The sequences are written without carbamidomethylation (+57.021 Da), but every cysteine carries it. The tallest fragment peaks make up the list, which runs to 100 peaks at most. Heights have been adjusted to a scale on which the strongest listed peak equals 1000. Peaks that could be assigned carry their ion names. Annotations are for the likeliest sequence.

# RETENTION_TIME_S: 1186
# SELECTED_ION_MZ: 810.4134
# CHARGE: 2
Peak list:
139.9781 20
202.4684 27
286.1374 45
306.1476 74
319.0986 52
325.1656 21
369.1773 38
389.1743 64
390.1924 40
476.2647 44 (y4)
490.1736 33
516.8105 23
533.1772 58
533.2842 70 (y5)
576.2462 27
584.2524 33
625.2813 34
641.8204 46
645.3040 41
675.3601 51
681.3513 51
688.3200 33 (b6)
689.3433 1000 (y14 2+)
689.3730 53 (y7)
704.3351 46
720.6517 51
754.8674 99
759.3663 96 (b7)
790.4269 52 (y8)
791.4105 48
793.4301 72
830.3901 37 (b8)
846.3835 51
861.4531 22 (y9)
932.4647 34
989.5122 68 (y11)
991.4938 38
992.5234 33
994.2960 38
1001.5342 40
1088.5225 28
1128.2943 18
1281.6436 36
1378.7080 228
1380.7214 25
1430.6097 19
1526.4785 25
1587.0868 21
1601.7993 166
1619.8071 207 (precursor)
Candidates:
1) IEPYQGAATGVGGIMR: confident
Modifications: none
Chemical formula: C70H114N20O22S
Precursor mass error: -0.9 ppm
Cleavages seen: 8 of 15
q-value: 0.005
Taxon: Caulobacter vibrioides
Cleavage: one end was not made by the enzyme

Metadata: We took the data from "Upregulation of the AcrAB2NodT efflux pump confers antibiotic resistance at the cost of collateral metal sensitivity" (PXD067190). Organism: Caulobacter vibrioides. Exponential cultures treated 1 h with 190 µM CuSO4, fixed in paraformaldehyde, lysed by cell disruption with SDS; FASP digestion; nanoElute C18 nano-LC on timsTOF Pro with PASEF acquisition. Proteins were cut into peptides with trypsin. Data acquired on timsTOF Pro.